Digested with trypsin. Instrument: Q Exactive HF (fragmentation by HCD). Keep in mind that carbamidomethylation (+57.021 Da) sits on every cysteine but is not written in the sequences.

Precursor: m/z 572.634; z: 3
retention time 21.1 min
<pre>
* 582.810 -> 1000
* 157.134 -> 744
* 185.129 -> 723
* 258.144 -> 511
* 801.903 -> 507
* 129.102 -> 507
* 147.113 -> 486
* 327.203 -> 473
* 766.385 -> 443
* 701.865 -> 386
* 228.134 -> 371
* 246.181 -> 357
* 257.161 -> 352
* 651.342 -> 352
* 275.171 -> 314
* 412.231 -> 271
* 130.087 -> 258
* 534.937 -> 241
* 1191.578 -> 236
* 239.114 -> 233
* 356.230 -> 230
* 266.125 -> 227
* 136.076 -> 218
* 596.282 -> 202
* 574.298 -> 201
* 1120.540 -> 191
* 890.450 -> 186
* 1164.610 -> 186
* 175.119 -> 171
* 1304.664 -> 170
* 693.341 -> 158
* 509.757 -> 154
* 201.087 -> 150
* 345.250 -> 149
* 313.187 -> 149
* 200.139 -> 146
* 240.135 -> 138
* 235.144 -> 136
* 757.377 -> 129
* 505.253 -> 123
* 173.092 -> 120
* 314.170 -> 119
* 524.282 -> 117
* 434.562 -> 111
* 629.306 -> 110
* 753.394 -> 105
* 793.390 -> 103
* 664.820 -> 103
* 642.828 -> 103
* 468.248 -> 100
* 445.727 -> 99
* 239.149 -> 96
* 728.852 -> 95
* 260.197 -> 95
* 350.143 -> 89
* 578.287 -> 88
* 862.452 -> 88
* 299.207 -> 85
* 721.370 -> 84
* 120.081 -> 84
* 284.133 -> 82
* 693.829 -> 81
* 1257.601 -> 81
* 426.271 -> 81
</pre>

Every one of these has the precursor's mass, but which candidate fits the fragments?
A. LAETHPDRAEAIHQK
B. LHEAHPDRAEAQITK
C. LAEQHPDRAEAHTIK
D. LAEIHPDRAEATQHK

Choose A, LAETHPDRAEAIHQK. Ion matches (b and y): 15 for A, 2 for B, 9 for C and 8 for D.

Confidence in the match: confident, 99%
Fragment assignments: 129.102 y_1-H2O; 130.087 y_1-NH3; 147.113 y_1; 157.134 a_2; 173.092 int(AE-CO); 185.129 b_2; 201.087 int(AE); 239.114 int(TH); 257.161 y_2-H2O; 258.144 y_2-NH3; 266.125 int(HQ); 275.171 y_2; 314.170 b_3; 350.143 int(HPD); 412.231 y_3; 468.248 y_12³⁺; 534.937 y_14³⁺; 574.298 y_10-NH3²⁺; 582.810 y_10²⁺; 642.828 y_11-NH3²⁺; 651.342 y_11²⁺; 701.865 y_12²⁺; 721.370 b_13²⁺; 757.377 y_13-H2O²⁺; 766.385 y_13²⁺; 793.390 y_14-NH3²⁺; 801.903 y_14²⁺; 1120.540 b_10; 1164.610 y_10; 1191.578 b_11; 1304.664 b_12